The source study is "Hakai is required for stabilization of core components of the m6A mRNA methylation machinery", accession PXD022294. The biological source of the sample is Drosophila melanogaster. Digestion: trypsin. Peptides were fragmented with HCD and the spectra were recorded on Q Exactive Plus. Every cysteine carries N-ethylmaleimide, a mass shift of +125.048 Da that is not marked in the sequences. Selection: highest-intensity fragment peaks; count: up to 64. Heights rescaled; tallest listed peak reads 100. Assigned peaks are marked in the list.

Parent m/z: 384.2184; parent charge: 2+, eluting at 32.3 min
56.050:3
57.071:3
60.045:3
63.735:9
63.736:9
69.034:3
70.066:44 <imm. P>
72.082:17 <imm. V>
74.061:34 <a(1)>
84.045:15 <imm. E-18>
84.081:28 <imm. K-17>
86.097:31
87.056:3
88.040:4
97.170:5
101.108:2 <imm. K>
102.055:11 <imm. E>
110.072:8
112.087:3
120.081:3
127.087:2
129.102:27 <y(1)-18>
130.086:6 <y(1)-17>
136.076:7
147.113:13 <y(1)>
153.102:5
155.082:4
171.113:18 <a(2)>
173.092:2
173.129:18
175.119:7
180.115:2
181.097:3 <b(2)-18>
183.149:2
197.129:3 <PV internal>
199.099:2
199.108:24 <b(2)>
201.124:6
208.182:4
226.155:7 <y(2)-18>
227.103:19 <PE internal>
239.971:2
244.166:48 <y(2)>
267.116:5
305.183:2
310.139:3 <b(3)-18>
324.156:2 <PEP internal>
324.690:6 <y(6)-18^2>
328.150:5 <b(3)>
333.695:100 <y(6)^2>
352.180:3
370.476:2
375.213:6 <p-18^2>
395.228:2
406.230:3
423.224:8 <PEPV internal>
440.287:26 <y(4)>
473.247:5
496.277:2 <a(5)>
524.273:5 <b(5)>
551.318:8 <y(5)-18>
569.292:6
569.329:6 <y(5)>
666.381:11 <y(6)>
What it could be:
- TPEPVPK, probability 99%
PTMs: none
Monoisotopic mass: 766.4225 Da
Precursor mass error: -0.3 ppm
Share of listed intensity explained: 74%
Backbone bonds with an ion: 5 of 6
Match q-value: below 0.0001
Precursor neutral mass: 766.422 Da